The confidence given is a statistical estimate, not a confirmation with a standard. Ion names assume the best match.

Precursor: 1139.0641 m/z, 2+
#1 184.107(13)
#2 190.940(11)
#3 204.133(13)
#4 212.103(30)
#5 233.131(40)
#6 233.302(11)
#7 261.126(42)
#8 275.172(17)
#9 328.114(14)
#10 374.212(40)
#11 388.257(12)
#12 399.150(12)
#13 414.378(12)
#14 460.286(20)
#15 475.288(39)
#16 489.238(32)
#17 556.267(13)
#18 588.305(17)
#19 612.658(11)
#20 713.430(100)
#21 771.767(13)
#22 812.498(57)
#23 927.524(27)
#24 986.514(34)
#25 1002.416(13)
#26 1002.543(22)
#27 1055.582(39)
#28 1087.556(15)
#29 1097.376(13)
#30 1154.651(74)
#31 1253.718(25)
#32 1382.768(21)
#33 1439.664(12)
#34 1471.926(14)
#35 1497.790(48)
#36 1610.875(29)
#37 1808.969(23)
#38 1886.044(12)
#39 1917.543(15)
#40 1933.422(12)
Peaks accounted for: y2 204.13, a2 233.13, b2 261.13, y3 275.17, PDD internal 328.11, b3 374.21, y4 388.26, PDDA internal 399.15, y5 475.29, b4 489.24, b5 588.31, y10 986.51, y11 1087.56
First choice: M(ox)ILDVETDGSITPDDAISLAGK (confidence 0.90)
Calculated mass: 2276.1094 Da; Mass error: +1.9 ppm; Bonds covered: 10 of 21; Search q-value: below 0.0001; Protein match: DNA-directed RNA polymerase subunit alpha (rpoA, Q8KAJ8); Residues: 197-218; Species: Chlorobaculum tepidum; Precursor neutral mass: 2276.114 Da; Stretches of unproven order: M1-I2, E6-I11, P13-I17, G21-K22
Further peaks fit a co-eluting peptide: EEPNPTLDEVVQDVPGVVVSR/2 at m/z 1139.58, with y4 460.29, y7 713.43, y8 812.50, y9 927.52, y10 1055.58, y11 1154.65, y12 1253.72, y13 1382.77, y14 1497.79, y15 1610.88, y17 1808.97

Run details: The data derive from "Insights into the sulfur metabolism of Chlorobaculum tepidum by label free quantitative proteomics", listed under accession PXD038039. Species sampled: Chlorobaculum tepidum TLS. Experimental condition: material: whole cell lysate; time: 20 hours post incubation. Enzyme: trypsin. The technique used to fragment the peptides was HCD.